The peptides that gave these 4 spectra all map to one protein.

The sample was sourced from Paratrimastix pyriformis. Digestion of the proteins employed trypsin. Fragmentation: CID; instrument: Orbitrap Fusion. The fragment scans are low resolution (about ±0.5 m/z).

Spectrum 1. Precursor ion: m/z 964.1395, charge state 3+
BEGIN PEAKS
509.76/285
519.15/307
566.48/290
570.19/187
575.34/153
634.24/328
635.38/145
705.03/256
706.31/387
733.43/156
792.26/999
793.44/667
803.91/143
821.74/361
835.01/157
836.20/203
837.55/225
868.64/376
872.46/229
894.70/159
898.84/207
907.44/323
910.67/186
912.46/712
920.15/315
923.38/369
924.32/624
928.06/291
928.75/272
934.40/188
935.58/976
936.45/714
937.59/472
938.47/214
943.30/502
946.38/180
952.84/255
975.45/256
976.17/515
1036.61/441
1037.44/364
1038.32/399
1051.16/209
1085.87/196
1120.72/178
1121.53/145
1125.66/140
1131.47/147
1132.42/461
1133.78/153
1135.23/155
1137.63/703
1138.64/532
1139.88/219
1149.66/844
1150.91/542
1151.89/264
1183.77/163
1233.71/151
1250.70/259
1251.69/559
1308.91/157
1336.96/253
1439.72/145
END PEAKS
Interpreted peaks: 519.15 y4, 634.24 y5, 792.26 y7, 923.38 y8, 1137.63 y10, 1250.70 y11, 1135.23 y21++, 935.58 b6, 1149.66 b8, 1233.71 y11-NH3, 868.64 b14-H2O++, 928.06 y17++ or b15++, 1036.61 y9 or b7, 635.38 y5 13C, 936.45 b6 13C, 1138.64 y10 13C
Best match: (+229.16)-NDYTLVTIGDDGFLTLMSADNETR (prob. 0.99)

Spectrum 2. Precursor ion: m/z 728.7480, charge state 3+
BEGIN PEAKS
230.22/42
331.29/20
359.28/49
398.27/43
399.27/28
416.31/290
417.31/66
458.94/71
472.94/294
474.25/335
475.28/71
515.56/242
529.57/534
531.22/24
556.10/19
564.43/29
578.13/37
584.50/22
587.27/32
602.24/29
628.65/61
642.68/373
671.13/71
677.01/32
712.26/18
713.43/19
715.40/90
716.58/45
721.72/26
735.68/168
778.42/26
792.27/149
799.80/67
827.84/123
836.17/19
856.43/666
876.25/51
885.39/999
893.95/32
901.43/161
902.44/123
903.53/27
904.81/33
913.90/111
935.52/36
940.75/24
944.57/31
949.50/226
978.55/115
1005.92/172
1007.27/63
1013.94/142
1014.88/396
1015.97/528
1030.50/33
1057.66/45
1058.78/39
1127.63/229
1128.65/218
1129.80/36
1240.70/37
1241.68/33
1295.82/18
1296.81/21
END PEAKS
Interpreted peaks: 416.31 y3, 531.22 y4, 602.24 y5, 715.40 y6, 901.43 y8, 1030.50 y9, 515.56 y9++, 1127.63 y10, 564.43 y10++, 1240.70 y11, 856.43 y13++, 913.90 y14++, 359.28 b1, 474.25 b2, 587.27 b3, 944.57 b4, 472.94 b4++, 1057.66 b5, 529.57 b5++, 642.68 b7++, 671.13 b8++, 735.68 b9++, 792.27 b10++, 827.84 b11++, 885.39 b12++, 949.50 b13++, 1005.92 b14++, 398.27 y3-H2O, 331.29 a1, 417.31 y3 13C, 475.28 b2 13C, 716.58 y6 13C, 1241.68 y11 13C
Best match: (+229.16)-EDLK(+229.16)LPEGELADQIR (prob. 0.99)

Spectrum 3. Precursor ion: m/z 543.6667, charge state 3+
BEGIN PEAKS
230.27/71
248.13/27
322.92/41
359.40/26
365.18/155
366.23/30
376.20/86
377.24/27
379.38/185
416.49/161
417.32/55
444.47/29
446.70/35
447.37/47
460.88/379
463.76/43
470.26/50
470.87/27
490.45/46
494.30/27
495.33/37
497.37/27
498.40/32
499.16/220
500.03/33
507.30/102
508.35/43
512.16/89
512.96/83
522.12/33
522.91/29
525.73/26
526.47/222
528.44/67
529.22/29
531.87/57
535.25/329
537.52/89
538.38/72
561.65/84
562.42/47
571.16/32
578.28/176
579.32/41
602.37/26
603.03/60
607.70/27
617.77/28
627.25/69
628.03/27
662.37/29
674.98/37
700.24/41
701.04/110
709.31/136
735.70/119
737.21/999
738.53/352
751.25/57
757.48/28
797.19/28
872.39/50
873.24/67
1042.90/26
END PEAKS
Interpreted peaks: 376.20 y1, 507.30 y2, 578.28 y3, 709.31 y4, 872.39 y5, 757.48 b3, 379.38 b3++, 460.88 b4++, 526.47 b5++, 561.65 b6++, 537.52 parent-H2O+++, 377.24 y1 13C, 508.35 y2 13C, 579.32 y3 13C
Best match: (+229.16)-K(+229.16)GLYMAMK(+229.16) (prob. 0.99)

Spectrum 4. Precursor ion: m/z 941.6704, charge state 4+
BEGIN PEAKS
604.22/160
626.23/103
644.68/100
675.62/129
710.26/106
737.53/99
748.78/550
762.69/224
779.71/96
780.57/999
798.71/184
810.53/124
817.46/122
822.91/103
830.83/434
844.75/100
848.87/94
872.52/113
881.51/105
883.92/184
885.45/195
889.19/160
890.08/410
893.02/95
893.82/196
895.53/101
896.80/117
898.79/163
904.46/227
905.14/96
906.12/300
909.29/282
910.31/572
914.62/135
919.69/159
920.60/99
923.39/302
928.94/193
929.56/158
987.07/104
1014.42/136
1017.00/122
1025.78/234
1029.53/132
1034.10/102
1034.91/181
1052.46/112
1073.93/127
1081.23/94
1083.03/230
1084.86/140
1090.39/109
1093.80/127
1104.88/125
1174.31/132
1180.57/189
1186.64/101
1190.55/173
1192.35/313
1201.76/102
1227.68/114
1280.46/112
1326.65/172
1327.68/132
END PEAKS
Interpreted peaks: 780.57 y10++, 830.83 y11++, 1083.03 y16++, 910.31 y22+++, 1192.35 y29+++, 906.12 b7, 1052.46 b19++, 1190.55 y19++ or y6-NH3
Best match: (+42.01)-M(+15.99)EDDDNQEFDSGSADSSNTTPIAANEAC(+57.02)K(+229.16)K(+229.16) (prob. 0.99)

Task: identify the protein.
Eukaryotic translation initiation factor 5A (PAPYR_5314, A0ABQ8UHU4).

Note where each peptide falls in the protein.
MEDDDNQEFDSGSADSSNTTPIAANEACKK (1-30), KGLYMAMK (30-37), NDYTLVTIGDDGFLTLMSADNETR (90-113), EDLKLPEGELADQIR (114-128).

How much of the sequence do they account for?
Coverage: 76 of 161 residues, 47%.